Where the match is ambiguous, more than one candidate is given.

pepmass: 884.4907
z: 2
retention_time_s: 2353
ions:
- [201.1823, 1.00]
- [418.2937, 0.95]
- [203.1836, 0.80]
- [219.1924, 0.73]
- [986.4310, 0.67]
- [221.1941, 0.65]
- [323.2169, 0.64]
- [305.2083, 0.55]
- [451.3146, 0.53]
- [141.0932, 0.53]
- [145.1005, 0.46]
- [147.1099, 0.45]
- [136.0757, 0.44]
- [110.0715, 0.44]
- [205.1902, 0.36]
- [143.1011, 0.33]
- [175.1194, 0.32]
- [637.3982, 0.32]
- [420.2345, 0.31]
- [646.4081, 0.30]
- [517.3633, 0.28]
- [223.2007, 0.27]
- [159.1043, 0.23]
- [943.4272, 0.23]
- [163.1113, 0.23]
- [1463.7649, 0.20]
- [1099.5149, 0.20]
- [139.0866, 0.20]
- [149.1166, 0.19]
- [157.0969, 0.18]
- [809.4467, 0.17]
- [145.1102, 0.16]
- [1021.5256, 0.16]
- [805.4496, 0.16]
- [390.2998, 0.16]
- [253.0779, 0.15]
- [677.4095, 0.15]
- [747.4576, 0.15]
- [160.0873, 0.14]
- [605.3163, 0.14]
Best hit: [iTRAQ8plex]-LVETPDGDWK[iTRAQ8plex] (0.99)
Modifications: an iTRAQ 8-plex tag on the N-terminus and an iTRAQ 8-plex tag on K10; Intensity explained: 21%; Cleavages seen: 7 of 9; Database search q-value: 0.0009; From protein: Nucleolar protein 6 (C7M84_007714, A0A423TBK4); Location: 700-709; Protein's organism: Penaeus vannamei
Fragment ions: a1 = 390.30 | b1 = 418.29 | y1 = 451.31 | b2 = 517.36 | y2 = 637.40 | b3 = 646.41 | b4 = 747.46 | y4 = 809.45 | y6 = 1021.53

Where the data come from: The biological source of the sample is Penaeus vannamei. The sample: material: hepatopancreas; treatment: white spot syndrome virus infection; time: 12 h post infection. Proteins were subjected to digestion with trypsin. These spectra were measured on Q Exactive HF.